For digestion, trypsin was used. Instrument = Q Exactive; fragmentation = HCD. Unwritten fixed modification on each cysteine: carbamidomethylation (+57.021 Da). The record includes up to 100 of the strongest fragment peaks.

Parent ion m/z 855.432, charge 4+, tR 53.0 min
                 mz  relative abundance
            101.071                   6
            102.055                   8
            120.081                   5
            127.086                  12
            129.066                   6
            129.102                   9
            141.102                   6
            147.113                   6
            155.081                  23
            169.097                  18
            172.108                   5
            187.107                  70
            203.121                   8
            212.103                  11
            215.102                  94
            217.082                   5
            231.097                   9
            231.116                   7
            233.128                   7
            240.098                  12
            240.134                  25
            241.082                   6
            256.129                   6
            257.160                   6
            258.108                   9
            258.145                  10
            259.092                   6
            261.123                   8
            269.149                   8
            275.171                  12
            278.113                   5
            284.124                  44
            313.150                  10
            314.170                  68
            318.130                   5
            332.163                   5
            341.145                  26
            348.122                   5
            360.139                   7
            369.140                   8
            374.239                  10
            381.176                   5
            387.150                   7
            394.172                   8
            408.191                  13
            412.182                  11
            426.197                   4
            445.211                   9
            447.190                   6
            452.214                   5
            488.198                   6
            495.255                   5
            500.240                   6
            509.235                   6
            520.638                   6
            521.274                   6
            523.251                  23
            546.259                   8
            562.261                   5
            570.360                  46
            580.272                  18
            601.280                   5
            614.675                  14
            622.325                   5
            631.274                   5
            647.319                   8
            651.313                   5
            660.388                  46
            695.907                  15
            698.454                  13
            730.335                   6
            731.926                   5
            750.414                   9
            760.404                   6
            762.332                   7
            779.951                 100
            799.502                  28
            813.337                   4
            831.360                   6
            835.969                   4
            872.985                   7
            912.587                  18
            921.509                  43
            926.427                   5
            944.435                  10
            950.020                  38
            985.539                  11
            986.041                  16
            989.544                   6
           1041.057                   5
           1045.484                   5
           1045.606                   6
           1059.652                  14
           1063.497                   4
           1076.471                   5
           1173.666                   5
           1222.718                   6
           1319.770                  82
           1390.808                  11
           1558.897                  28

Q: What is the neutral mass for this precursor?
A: 3417.699 Da = 4 × (m/z − 1.00728).

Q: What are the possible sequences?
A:
- DVVMTDTSLTEEQAGPGEPAAPYFITKPVVQK (confidence 99%)

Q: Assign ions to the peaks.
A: y1 147.113, y2 275.171, y3 374.239, y5 570.360, y6 698.454, y7 799.502, y8 912.587, y9 1059.652, y10 1222.718, y11 1319.770, y11++ 660.388, y12 1390.808, y12++ 695.907, y14 1558.897, y14++ 779.951, y16++ 872.985, y17++ 921.509, y17+++ 614.675, y18++ 950.020, y19++ 985.539, b2 215.102, b3 314.170, b4 445.211, b5 546.259, b7 762.332, b10 1063.497, y1-H2O 129.102, y2-H2O 257.160, y2-NH3 258.145, y20-NH3++ 1041.057, b8-H2O 831.360, b9-H2O 944.435, b10-H2O 1045.484, a2 187.107, internal-GP-CO 127.086, internal-AG 129.066, internal-PA-CO 141.102, internal-GP 155.081, internal-PA 169.097, internal-VM-CO 203.121, internal-GPG 212.103, internal-TD 217.082, internal-TE 231.097, internal-VM 231.116, internal-PY-CO 233.128, internal-EQ-H2O 240.098, internal-PAA 240.134, internal-EE-H2O 241.082, internal-EQ 258.108, internal-EE 259.092, internal-PY 261.123, internal-PGE 284.124, internal-TDT 318.130, internal-VMT 332.163, internal-GPGE 341.145, internal-MTD 348.122, internal-TEE 360.139, internal-EEQ-H2O 369.140, internal-PGEP 381.176, internal-EEQ 387.150, internal-PYF 408.191, internal-VMTD 447.190, internal-PGEPA 452.214, internal-TEEQ 488.198, internal-PYFI 521.274, internal-PGEPAA 523.251, internal-PYFIT 622.325, internal-PAAPYF 647.319, internal-PYFITK 750.414, Imm-Q 101.071, Imm-E 102.055, Imm-F 120.081, y19++ iso1 986.041

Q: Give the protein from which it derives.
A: Titin (TTN, Q8WZ42), residues 1061 to 1092.

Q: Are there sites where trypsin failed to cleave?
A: There are none.

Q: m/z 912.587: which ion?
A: The annotation at m/z 912.587 is y8, which stands for the last 8 residues (ITKPVVQK), charge 1+.